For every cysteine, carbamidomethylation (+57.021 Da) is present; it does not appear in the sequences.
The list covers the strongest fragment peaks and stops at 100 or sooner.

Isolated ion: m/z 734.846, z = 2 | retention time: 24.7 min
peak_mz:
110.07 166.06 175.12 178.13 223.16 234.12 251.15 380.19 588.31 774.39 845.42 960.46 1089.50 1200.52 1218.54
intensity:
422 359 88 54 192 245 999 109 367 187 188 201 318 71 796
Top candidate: LHEEDAWPTTGGR 99%
PTMs: none; Neutral mass: 1467.677 Da; Residues whose order the peaks leave open: L1-H2, P8-G12
Matched peaks: b2 (251.15), y11 (1218.54), H immonium (110.07), y6 (588.31), y10 (1089.50), y9 (960.46), a2 (223.16), y8 (845.42), y7 (774.39), b3 (380.19), y1 (175.12), y11-H2O (1200.52)

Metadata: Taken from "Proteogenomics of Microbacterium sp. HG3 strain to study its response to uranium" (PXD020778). Sample species: Microbacterium sp. The sample: strain: HG3. The digestion used trypsin. The mass spectrometer was Q Exactive HF.